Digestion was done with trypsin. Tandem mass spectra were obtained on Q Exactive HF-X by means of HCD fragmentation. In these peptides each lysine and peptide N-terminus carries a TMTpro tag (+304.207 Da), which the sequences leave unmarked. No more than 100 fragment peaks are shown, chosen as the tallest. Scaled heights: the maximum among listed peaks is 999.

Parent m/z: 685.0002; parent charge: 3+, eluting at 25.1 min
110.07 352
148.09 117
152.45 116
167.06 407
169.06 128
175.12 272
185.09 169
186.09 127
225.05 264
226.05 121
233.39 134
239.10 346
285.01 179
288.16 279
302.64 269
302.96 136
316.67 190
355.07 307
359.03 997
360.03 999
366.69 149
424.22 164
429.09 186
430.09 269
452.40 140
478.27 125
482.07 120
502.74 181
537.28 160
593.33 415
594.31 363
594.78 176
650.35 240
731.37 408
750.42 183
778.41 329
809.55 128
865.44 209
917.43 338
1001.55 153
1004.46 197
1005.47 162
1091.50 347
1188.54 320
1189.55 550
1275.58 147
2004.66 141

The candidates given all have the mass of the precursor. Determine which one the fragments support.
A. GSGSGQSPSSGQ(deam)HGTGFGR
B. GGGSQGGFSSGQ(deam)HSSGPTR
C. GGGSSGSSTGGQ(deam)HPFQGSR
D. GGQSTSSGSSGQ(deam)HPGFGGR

Answer: A
Per candidate, the matched b and y ions number 15 for A, 1 for B, 3 for C and 1 for D.

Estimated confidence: 95%
Fragment annotation:
110.07 → immonium H
175.12 → y1
502.74 → y10++
537.28 → y5
593.33 → b4
594.31 → y6
594.78 → y12++
650.35 → b5
731.37 → y7
778.41 → b6
865.44 → b7
917.43 → y9
1004.46 → y10
1091.50 → y11
1188.54 → y12
1275.58 → y13